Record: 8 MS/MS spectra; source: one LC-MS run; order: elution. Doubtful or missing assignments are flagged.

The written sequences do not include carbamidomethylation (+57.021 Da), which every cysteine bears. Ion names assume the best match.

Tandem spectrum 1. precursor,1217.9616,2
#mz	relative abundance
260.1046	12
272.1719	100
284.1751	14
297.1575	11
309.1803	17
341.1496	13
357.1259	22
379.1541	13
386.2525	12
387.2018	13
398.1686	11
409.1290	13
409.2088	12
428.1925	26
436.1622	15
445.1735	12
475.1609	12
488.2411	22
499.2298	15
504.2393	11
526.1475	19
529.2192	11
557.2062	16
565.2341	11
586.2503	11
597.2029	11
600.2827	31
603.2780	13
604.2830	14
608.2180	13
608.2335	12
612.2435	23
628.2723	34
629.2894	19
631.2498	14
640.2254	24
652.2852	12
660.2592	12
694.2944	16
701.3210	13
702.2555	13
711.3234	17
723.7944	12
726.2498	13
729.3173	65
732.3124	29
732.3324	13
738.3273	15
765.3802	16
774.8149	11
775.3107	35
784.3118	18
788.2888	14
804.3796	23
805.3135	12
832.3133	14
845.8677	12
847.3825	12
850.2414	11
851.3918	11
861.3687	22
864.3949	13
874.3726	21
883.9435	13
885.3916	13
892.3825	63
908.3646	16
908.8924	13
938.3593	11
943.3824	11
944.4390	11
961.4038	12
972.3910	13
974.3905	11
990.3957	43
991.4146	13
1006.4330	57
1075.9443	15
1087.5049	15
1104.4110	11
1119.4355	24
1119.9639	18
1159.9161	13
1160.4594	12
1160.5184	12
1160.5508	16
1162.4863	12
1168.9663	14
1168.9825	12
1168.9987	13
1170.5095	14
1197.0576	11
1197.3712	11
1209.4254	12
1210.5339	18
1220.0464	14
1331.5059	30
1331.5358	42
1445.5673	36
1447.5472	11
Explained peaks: {"272.1719": "y2", "387.2018": "y3", "488.2411": "y4", "603.2780": "y5", "732.3124": "y6", "861.3687": "y7", "990.3957": "y8", "1119.4355": "y9", "1331.5358": "y11", "1445.5673": "y12", "597.2029": "b5", "726.2498": "b6", "1104.4110": "b9", "586.2503": "y5-NH3", "972.3910": "y8-H2O", "1075.9443": "y18-H2O++", "1159.9161": "y19-NH3++", "428.1925": "b4-H3PO4", "499.2298": "b5-H3PO4", "628.2723": "b6-H3PO4", "729.3173": "b7-H3PO4", "892.3825": "b8-H3PO4", "1006.4330": "b9-H3PO4", "1168.9825": "precursor-H3PO4++"}
Possible peptides:
1. VS(ph)VCAETYNPDEEEEDTDPR - firm
Mods: phosphorylation on S2
Molecular formula: C95H144N25O46PS
Precursor neutral mass: 2433.909 Da
Order not fixed by the main ion series: V1-A5, T7-Y8, P10-D11, P19-R20

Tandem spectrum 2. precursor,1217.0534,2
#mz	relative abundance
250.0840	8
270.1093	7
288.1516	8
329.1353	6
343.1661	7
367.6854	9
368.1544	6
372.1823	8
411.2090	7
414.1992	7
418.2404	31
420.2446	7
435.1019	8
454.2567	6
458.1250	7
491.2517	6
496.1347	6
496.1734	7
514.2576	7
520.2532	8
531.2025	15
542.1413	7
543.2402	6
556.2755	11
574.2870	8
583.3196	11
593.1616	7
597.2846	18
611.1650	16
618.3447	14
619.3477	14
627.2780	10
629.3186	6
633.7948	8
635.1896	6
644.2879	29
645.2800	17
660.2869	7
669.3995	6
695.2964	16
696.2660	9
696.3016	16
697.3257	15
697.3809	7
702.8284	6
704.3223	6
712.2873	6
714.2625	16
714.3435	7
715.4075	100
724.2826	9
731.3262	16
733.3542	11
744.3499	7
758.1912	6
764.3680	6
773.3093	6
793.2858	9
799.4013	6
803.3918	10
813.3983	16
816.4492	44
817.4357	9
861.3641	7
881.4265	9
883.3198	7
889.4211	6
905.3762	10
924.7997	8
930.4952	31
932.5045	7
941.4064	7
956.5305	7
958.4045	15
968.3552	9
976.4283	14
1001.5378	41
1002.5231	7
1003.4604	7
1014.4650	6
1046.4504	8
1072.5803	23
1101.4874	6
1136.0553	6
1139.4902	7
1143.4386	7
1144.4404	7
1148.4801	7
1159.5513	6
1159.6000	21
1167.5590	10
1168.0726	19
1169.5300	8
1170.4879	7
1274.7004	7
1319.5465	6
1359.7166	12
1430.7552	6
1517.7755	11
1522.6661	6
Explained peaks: {"418.2404": "y4", "618.3447": "y6", "715.4075": "y7", "816.4492": "y8", "930.4952": "y9", "1001.5378": "y10", "1072.5803": "y11", "1159.6000": "y12", "1359.7166": "y14", "1430.7552": "y15", "1517.7755": "y16", "542.1413": "b5", "270.1093": "b3-H3PO4", "531.2025": "b6-H3PO4", "611.1650": "b6-H2O", "644.2879": "b7-H3PO4", "731.3262": "b8-H3PO4", "905.3762": "b10-H3PO4", "976.4283": "b11-H3PO4", "1143.4386": "b12-H2O", "1168.0726": "precursor-H3PO4++", "288.1516": "internal SSI", "414.1992": "internal NTPT", "1144.4404": "b12-H2O 13C"}
Possible peptides:
1. AES(ph)SSSISSSASLSAANTPTVGVSR - speculative
2. AESSSS(ph)ISSSASLSAANTPTVGVSR - speculative
3. AESS(ph)SSISSSASLSAANTPTVGVSR - speculative
4. AESSS(ph)SISSSASLSAANTPTVGVSR - speculative
Localization is not certain.
Precursor neutral mass: 2432.092 Da

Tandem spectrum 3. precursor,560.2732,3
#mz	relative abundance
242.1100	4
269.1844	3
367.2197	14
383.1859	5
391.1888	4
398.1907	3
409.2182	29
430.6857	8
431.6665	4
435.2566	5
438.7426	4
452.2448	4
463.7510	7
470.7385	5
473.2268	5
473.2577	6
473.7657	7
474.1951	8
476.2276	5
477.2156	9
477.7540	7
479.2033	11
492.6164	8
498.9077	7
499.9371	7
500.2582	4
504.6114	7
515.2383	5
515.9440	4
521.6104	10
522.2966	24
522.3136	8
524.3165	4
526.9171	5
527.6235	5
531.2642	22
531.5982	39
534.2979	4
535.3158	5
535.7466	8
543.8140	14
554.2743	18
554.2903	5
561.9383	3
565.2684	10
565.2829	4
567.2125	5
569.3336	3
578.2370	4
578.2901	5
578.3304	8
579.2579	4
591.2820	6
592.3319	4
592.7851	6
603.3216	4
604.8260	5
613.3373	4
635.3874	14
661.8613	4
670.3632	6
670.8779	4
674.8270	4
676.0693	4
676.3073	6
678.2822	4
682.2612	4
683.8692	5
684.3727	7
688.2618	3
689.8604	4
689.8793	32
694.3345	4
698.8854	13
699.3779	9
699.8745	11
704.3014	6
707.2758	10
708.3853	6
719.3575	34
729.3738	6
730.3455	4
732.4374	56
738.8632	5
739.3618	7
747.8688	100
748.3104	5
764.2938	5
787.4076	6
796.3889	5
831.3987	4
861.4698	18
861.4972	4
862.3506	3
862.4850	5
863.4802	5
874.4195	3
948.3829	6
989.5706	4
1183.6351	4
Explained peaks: {"409.2182": "y3", "522.2966": "y4", "635.3874": "y5", "732.4374": "y6", "861.4698": "y7", "989.5706": "y8", "543.8140": "y9++", "719.3575": "y12++", "747.8688": "y13++", "796.3889": "y14++", "531.2642": "y14+++", "242.1100": "b3", "474.1951": "b9++", "579.2579": "b11++", "535.3158": "y9-NH3++", "578.3304": "y10-H3PO4++", "670.3632": "y12-H3PO4++", "698.8854": "y13-H3PO4++", "738.8632": "y13-H2O++", "739.3618": "y13-NH3++", "527.6235": "precursor-H3PO4+++", "554.2743": "precursor-H2O+++", "452.2448": "internal PKEP", "531.5982": "y14+++ 13C"}
Possible peptides:
1. SPGPSS(ph)PKEPLLFSR - good
Mods: phosphorylation on S6
Molecular formula: C72H116N19O25P
Precursor neutral mass: 1677.798 Da
Order not fixed by the main ion series: P4-S6, F13-R15

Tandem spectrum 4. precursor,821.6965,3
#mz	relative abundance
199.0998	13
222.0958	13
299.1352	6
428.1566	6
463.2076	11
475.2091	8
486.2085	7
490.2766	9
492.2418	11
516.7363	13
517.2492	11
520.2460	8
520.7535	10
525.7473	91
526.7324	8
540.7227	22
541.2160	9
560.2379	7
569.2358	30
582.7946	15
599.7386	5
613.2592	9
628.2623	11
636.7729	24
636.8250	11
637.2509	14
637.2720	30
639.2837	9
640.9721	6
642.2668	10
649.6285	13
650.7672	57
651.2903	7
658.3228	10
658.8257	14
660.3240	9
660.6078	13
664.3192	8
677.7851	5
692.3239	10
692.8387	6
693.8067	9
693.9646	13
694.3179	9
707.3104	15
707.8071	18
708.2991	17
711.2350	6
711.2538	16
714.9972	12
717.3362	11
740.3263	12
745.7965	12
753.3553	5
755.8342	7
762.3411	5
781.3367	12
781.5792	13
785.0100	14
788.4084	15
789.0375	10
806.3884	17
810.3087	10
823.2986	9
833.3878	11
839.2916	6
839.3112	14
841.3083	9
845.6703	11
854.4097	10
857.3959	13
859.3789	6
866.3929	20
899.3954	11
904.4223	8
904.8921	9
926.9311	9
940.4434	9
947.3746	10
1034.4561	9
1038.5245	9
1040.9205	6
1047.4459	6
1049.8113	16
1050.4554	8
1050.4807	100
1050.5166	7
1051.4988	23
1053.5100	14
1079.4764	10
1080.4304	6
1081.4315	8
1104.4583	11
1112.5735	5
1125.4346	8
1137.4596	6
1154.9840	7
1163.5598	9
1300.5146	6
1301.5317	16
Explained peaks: {"866.3929": "y7", "1050.4807": "y9", "525.7473": "y9++", "1163.5598": "y10", "692.3239": "y12++", "711.2538": "b6", "839.3112": "b7", "1080.4304": "b9", "540.7227": "b9++", "1137.4596": "b10", "569.2358": "b10++", "1300.5146": "b11", "650.7672": "b11++", "707.3104": "b12++", "755.8342": "b13++", "516.7363": "y9-H2O++", "613.2592": "b6-H3PO4", "854.4097": "b8-H3PO4", "520.2460": "b10-H3PO4++", "560.2379": "b10-H2O++", "642.2668": "b11-NH3++", "658.3228": "b12-H3PO4++", "789.0375": "precursor-H3PO4+++", "299.1352": "internal PSN", "658.8257": "b12-H3PO4++ 13C", "707.8071": "b12++ 13C", "1081.4315": "b9 13C"}
Possible peptides:
1. RDGS(ph)SQQLQGYIPSNYVAEDR - tentative
2. RDGSS(ph)QQLQGYIPSNYVAEDR - speculative
Localization is not certain.
Precursor neutral mass: 2462.068 Da

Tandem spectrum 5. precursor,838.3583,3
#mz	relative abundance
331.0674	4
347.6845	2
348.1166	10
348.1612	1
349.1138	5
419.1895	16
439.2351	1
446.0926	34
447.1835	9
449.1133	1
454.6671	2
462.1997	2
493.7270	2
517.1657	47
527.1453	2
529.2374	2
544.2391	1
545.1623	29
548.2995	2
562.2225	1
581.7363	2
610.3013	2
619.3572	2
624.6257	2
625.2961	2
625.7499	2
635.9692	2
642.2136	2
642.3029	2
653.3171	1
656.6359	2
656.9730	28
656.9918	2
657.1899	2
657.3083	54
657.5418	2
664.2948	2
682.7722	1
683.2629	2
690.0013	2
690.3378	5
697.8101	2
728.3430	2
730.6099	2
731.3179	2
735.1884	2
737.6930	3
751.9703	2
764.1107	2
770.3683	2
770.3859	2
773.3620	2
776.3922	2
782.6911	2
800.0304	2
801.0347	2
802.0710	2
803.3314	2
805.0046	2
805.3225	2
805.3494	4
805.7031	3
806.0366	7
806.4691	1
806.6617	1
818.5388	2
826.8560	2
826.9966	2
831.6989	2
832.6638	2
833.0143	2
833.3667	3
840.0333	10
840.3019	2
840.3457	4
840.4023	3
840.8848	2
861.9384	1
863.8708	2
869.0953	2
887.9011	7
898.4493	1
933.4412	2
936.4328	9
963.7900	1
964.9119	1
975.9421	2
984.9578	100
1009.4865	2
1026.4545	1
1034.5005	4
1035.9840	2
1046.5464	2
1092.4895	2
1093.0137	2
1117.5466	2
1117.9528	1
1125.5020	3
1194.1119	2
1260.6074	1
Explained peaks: {"548.2995": "y5", "887.9011": "y15++", "936.4328": "y16++", "984.9578": "y17++", "1034.5005": "y18++", "690.0013": "y18+++", "728.3430": "y19+++", "782.6911": "y20+++", "331.0674": "b2", "446.0926": "b3", "545.1623": "b4", "642.2136": "b5", "975.9421": "y17-H2O++", "348.1166": "b3-H3PO4", "447.1835": "b4-H3PO4", "527.1453": "b4-H2O", "544.2391": "b5-H3PO4", "517.1657": "a4", "805.7031": "precursor-H3PO4+++", "683.2629": "internal PPM(ox)EPD", "806.0366": "precursor-H3PO4+++ 13C"}
Possible peptides:
1. S(ph)YDVPPPPM(ox)EPDHPFYSNISK - good
Mods: phosphorylation on S1 and oxidation on M9
Molecular formula: C111H158N25O38PS
Precursor neutral mass: 2512.053 Da
Order not fixed by the main ion series: P7-Y16, S17-K21

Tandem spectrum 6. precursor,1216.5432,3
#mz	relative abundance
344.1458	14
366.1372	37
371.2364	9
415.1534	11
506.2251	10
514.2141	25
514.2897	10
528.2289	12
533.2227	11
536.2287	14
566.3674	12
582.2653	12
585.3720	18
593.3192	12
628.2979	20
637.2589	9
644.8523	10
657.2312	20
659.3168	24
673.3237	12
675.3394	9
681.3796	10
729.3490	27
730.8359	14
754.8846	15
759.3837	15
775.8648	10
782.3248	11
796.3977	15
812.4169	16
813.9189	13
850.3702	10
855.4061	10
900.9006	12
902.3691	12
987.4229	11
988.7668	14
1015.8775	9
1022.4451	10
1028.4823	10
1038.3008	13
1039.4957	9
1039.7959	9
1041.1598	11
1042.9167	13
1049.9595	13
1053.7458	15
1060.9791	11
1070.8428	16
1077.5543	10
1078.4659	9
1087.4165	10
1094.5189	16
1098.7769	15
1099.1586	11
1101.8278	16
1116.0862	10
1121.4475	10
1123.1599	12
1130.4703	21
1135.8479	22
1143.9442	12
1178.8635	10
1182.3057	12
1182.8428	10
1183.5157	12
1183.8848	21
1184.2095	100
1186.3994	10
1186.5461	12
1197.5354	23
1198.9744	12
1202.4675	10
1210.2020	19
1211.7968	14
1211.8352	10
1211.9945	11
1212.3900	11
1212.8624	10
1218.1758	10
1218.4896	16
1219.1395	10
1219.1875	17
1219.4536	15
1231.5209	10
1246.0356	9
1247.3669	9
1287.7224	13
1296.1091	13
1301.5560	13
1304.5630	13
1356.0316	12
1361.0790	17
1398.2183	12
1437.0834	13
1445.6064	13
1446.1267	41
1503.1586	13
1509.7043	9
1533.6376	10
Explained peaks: {"1022.4451": "y17++", "1445.6064": "y25++", "344.1458": "b3", "1437.0834": "y25-NH3++", "1509.7043": "y27-H3PO4++", "514.2141": "b5-H2O", "1183.8848": "precursor-H3PO4+++"}
Possible peptides:
1. EDVSTLIGDDLASCKDETDESS(ph)KEETEPQVLK - speculative
2. EDVSTLIGDDLASCKDETDESSKEET(ph)EPQVLK - speculative
3. EDVSTLIGDDLASCKDETDES(ph)SKEETEPQVLK - speculative
Localization is not certain.
Precursor neutral mass: 3646.608 Da

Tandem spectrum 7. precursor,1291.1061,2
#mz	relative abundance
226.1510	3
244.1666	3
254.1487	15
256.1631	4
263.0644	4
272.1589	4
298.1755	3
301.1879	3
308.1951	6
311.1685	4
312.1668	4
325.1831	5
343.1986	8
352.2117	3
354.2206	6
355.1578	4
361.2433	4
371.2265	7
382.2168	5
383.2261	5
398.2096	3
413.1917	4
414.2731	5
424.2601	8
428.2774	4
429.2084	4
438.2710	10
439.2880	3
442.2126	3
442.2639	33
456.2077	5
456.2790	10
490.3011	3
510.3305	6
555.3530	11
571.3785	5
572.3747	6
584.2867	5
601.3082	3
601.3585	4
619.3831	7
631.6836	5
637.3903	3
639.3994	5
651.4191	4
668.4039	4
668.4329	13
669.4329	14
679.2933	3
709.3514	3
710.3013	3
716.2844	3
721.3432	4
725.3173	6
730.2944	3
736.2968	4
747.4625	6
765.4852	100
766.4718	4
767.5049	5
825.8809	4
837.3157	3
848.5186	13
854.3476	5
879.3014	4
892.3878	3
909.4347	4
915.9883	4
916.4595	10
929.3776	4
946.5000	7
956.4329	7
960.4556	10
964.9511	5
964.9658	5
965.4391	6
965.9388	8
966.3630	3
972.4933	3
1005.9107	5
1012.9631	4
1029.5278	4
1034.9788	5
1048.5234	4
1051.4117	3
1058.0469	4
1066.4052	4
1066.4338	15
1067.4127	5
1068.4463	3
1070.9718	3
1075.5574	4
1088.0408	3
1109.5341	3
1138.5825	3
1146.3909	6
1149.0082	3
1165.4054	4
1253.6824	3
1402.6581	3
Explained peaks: {"361.2433": "y3", "571.3785": "y5", "668.4329": "y6", "765.4852": "y7", "946.5000": "y8", "272.1589": "b3", "371.2265": "b4", "442.2639": "b5", "555.3530": "b6", "848.5186": "y8-H3PO4", "1402.6581": "y12-H3PO4", "964.9511": "y17-H3PO4++", "254.1487": "b3-H2O", "424.2601": "b5-H2O", "244.1666": "a3", "414.2731": "a5", "308.1951": "internal PPL", "355.1578": "internal PEQ", "456.2077": "internal PEQT", "619.3831": "internal PPPLLT"}
Possible peptides:
1. ASLVALPEQTAS(ph)EEET(ph)PPPLLTK - good
2. ASLVALPEQT(ph)ASEEET(ph)PPPLLTK - speculative
Localization is not certain.
Mods: phosphorylation on S12 and phosphorylation on T16
Molecular formula: C107H179N25O44P2
Precursor neutral mass: 2580.198 Da
Order not fixed by the main ion series: A1-L3, P7-E15, P19-L20, L21-K23

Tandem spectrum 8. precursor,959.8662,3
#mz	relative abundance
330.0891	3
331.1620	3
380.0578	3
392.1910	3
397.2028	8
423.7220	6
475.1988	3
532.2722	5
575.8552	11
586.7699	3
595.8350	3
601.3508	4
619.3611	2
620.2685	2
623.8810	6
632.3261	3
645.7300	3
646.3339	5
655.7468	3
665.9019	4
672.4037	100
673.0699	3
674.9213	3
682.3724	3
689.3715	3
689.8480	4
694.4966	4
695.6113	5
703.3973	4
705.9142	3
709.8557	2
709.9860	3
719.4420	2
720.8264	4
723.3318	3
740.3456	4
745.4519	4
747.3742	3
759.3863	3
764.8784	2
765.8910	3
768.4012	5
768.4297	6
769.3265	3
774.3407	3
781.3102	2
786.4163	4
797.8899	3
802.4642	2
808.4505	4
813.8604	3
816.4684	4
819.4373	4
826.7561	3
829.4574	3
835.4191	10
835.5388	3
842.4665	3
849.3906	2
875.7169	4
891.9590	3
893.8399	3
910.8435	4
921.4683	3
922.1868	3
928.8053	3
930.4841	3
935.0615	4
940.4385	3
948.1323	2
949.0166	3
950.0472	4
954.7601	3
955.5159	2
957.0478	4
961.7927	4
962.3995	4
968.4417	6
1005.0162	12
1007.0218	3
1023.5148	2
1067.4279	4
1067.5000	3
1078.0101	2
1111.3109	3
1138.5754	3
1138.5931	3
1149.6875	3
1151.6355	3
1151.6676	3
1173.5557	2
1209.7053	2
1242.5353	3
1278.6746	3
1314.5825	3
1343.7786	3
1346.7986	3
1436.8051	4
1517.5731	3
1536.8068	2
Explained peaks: {"745.4519": "y7", "1149.6875": "y11", "623.8810": "y12++", "1343.7786": "y13", "672.4037": "y13++", "397.2028": "b4", "968.4417": "b9", "1436.8051": "b15-H3PO4", "940.4385": "a9"}
Possible peptides:
1. DIPAPS(ph)PPLPLLSGVPPPPPLPPPPPIK - tentative
Precursor neutral mass: 2876.577 Da

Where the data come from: In terms of species, the sample is from Homo sapiens. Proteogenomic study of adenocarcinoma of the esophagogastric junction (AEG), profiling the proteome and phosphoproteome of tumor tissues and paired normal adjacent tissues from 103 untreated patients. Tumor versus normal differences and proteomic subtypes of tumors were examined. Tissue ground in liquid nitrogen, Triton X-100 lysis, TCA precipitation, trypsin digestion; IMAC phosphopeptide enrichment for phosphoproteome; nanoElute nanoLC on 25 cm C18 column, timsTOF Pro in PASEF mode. Digest: trypsin.